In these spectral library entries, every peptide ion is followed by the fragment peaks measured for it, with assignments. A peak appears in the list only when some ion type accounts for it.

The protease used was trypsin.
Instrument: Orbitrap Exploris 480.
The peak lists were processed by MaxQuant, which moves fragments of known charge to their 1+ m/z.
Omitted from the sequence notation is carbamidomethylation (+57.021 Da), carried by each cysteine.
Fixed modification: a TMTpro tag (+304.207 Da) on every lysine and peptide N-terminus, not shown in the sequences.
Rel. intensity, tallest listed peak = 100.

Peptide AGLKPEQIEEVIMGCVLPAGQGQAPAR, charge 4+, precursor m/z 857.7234
[141.102, 3.46%] int(PA-CO)
[169.097, 4.14%] int(PA)
[175.119, 2.47%] y1
[305.214, 1.70%] tag ion
[343.208, 3.00%] y3
[355.160, 3.50%] int(PEQ)
[414.246, 2.17%] y4
[597.288, 3.22%] int(PEQIE)
[599.323, 4.50%] y6
[784.404, 8.98%] y8
[855.441, 4.54%] y9
[935.474, 1.82%] y10-NH3
[952.493, 100.00%] y10
[978.657, 50.44%] b4
[1065.576, 7.76%] y11
[1204.748, 3.84%] b6
[1332.811, 26.51%] b7
[1445.895, 18.52%] b8
[1574.935, 20.61%] b9
[1703.975, 91.50%] b10
[1803.045, 85.45%] b11
[1916.128, 28.69%] b12
[2104.196, 5.61%] b14
Estimated probability: 99%